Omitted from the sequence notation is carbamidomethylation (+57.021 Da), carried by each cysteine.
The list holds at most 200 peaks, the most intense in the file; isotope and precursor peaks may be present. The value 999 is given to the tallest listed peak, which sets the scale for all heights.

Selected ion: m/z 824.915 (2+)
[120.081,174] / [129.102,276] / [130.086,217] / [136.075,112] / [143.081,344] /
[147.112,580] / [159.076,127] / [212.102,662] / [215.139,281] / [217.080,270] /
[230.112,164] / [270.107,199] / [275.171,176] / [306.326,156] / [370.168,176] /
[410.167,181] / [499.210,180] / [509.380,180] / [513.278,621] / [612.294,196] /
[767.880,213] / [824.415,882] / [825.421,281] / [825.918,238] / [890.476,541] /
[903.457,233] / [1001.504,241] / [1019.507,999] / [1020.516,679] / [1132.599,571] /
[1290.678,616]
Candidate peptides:
1) AASEGTIETYIHTGAK: 99%
Modifications: none; Cleavages seen: 9 of 15; Order taken from the database: G5-T6, T9-I11, H12-T13, G14-A15
Ion assignments: y1-H2O = 129.102, y1-NH3 = 130.086, imm(Y) = 136.075, b2 = 143.081, y1 = 147.112, internal AS = 159.076, b3-H2O = 212.102, internal TI = 215.139, internal SE = 217.080, b3 = 230.112, y3 = 275.171, b6-H2O = 499.210, y5 = 513.278, b7-H2O = 612.294, y8 = 890.476, y9-H2O = 1001.504, y9 = 1019.507, y9 isotope = 1020.516, y10 = 1132.599, y12 = 1290.678

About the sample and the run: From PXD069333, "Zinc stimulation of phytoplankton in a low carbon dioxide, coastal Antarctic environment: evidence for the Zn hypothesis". Shipboard incubation experiments with natural coastal Antarctic phytoplankton communities tested whether zinc, iron and vitamin B12 limit growth. Seawater was amended with iron, zinc, B12, combinations, or the iron chelator desferrioxamine B, and the biomass was analysed by metaproteomics to detect zinc and iron stress proteins. Experimental condition: organism: marine phytoplankton community (marine metagenome); material: seawater particulate biomass on GFF filter; setting: coastal Antarctic surface ocean, shipboard incubation; treatment: iron. For digestion, trypsin was used. Recorded on Orbitrap Fusion.